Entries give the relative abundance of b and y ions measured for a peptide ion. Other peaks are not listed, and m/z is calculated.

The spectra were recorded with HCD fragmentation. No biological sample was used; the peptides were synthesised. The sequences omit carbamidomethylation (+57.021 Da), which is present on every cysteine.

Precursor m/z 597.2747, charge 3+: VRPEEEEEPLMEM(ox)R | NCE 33
- [175.119,15.6%] (y1)
- [256.177,40.6%] (b2)
- [291.622,3.8%] (y4²⁺)
- [306.161,2.9%] (b5²⁺)
- [322.154,17.3%] (y2)
- [348.164,2.6%] (y5²⁺)
- [353.230,1.0%] (b3)
- [370.682,8.9%] (b6²⁺)
- [396.691,100.0%] (y6²⁺)
- [435.204,9.2%] (b7²⁺)
- [451.197,33.0%] (y3)
- [482.272,17.3%] (b4)
- [499.725,9.7%] (b8²⁺)
- [548.251,5.6%] (b9²⁺)
- [582.237,92.7%] (y4)
- [611.315,46.3%] (b5)
- [670.314,2.9%] (b11²⁺)
- [695.321,44.9%] (y5)
- [740.357,68.7%] (b6)
- [792.374,86.3%] (y6)
- [808.353,1.3%] (b13²⁺)
- [845.874,1.2%] (y13²⁺)
- [869.400,91.3%] (b7)
- [921.417,5.1%] (y7)
- [998.443,90.5%] (b8)
- [1050.459,1.1%] (y8)
- [1208.579,4.0%] (b10)

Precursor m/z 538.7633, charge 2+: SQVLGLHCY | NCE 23
- [182.081,2.0%] (y1)
- [216.098,100.0%] (b2)
- [315.166,52.4%] (b3)
- [342.112,5.2%] (y2)
- [381.684,0.6%] (y6²⁺)
- [428.250,11.2%] (b4)
- [431.218,2.6%] (y7²⁺)
- [448.226,1.3%] (b8²⁺)
- [479.171,14.1%] (y3)
- [485.272,2.4%] (b5)
- [495.247,2.1%] (y8²⁺)
- [592.255,4.5%] (y4)
- [598.356,2.7%] (b6)
- [649.276,42.0%] (y5)
- [735.415,1.9%] (b7)
- [762.360,48.2%] (y6)
- [861.429,50.6%] (y7)
- [895.445,0.6%] (b8)
- [989.487,0.2%] (y8)

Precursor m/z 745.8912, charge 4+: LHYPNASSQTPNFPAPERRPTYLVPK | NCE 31
- [147.113,13.8%] (y1)
- [244.166,45.6%] (y2)
- [251.150,100.0%] (b2)
- [343.234,3.7%] (y3)
- [414.214,76.9%] (b3)
- [565.346,5.1%] (y9²⁺)
- [625.309,6.8%] (b5)
- [628.016,10.5%] (y16³⁺)
- [696.346,13.5%] (b6)
- [762.438,17.8%] (y13²⁺)
- [783.378,5.0%] (b7)
- [835.972,6.0%] (y14²⁺)
- [856.450,13.3%] (y23³⁺)
- [892.994,7.9%] (y15²⁺)
- [941.520,81.1%] (y16²⁺)
- [992.044,17.0%] (y17²⁺)
- [1056.073,10.0%] (y18²⁺)
- [1099.589,15.9%] (y19²⁺)
- [1143.105,9.9%] (y20²⁺)
- [1178.624,11.6%] (y21²⁺)
- [1235.646,8.7%] (y22²⁺)

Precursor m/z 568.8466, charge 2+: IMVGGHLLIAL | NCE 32
- [132.102,66.3%] (y1)
- [203.139,52.5%] (y2)
- [245.132,51.0%] (b2)
- [595.302,25.1%] (b6)
- [708.386,46.8%] (b7)
- [793.493,16.9%] (y8)
- [821.470,100.0%] (b8)
- [892.561,39.0%] (y9)
- [934.554,26.6%] (b9)
- [1005.591,11.3%] (b10)
- [1023.602,19.6%] (y10)

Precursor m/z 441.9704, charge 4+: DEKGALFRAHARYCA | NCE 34
- [245.077,24.4%] (b2)
- [250.086,17.2%] (y2)
- [373.172,1.1%] (b3)
- [375.865,7.0%] (b10³⁺)
- [384.522,2.7%] (y9³⁺)
- [389.177,6.6%] (y6²⁺)
- [413.149,2.2%] (y3)
- [422.217,19.4%] (y10³⁺)
- [430.193,11.0%] (b4)
- [445.896,17.9%] (y11³⁺)
- [451.578,16.0%] (b12³⁺)
- [459.246,12.8%] (b8²⁺)
- [464.903,23.6%] (y12³⁺)
- [494.764,10.0%] (b9²⁺)
- [501.230,30.1%] (b5)
- [502.746,12.4%] (y8²⁺)
- [505.932,22.4%] (b13³⁺)
- [507.602,30.2%] (y13³⁺)
- [550.616,5.3%] (y14³⁺)
- [559.276,8.2%] (b14³⁺)
- [563.294,7.4%] (b10²⁺)
- [569.250,21.8%] (y4)
- [576.280,100.0%] (y9²⁺)
- [598.812,3.0%] (b11²⁺)
- [614.314,2.9%] (b6)
- [632.822,58.9%] (y10²⁺)
- [640.287,43.4%] (y5)
- [668.341,21.7%] (y11²⁺)
- [696.851,87.5%] (y12²⁺)
- [760.899,3.7%] (y13²⁺)
- [777.346,5.1%] (y6)
- [848.383,4.1%] (y7)

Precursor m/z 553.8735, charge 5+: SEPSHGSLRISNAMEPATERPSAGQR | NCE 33
- [175.119,14.6%] (y1)
- [217.082,17.5%] (b2)
- [360.199,2.4%] (y3)
- [384.532,2.9%] (b11³⁺)
- [386.215,5.4%] (y7²⁺)
- [390.539,14.2%] (y11³⁺)
- [450.736,2.9%] (y8²⁺)
- [501.260,12.6%] (y9²⁺)
- [518.268,3.7%] (y5)
- [536.778,21.3%] (y10²⁺)
- [576.294,6.7%] (b11²⁺)
- [585.305,100.0%] (y11²⁺)
- [615.321,13.3%] (y6)
- [633.315,16.3%] (b12²⁺)
- [649.826,13.3%] (y12²⁺)
- [668.834,28.7%] (b13²⁺)
- [715.346,5.1%] (y13²⁺)
- [724.371,6.0%] (y20³⁺)
- [734.354,6.9%] (b14²⁺)
- [743.378,39.9%] (y21³⁺)
- [750.865,6.5%] (y14²⁺)
- [789.065,14.2%] (y22³⁺)
- [798.875,4.2%] (b15²⁺)
- [807.886,3.7%] (y15²⁺)
- [818.075,14.1%] (y23³⁺)
- [821.728,2.9%] (b24³⁺)
- [847.402,3.4%] (b16²⁺)

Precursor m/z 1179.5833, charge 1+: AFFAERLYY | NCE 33
- [219.113,51.4%] (b2)
- [345.145,6.1%] (y2)
- [366.181,91.7%] (b3)
- [437.218,37.3%] (b4)
- [566.261,21.8%] (b5)
- [614.330,68.5%] (y4)
- [722.362,100.0%] (b6)
- [743.372,6.1%] (y5)
- [814.409,11.7%] (y6)
- [835.446,25.6%] (b7)
- [961.478,9.9%] (y7)
- [998.509,34.4%] (b8)
- [1108.546,4.3%] (y8)